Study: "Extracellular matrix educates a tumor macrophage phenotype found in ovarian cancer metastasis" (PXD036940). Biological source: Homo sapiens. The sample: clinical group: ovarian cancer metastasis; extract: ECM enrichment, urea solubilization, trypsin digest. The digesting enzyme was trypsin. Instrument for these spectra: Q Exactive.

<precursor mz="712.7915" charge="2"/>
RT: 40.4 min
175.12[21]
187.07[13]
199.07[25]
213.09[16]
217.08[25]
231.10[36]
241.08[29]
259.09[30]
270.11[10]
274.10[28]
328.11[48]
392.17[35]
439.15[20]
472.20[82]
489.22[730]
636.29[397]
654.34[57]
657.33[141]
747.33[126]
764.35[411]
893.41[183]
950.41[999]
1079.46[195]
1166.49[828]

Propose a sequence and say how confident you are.
EESEGEQFPGC[Carbamidomethyl]R, 99%

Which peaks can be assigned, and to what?
  950.41 y(8)
  1166.49 y(10)
  489.22 y(4)
  764.35 y(6)
  636.29 y(5)
  1079.46 y(9)
  747.33 y(6)-NH3
  472.20 y(4)-NH3
  328.11 b(3)-H2O
  231.10 a(2)
  392.17 y(3)
  259.09 b(2)
  241.08 b(2)-H2O
  274.10 internal SEG
  217.08 internal ES
  199.07 internal ES-H2O
  175.12 y(1)
  187.07 internal EG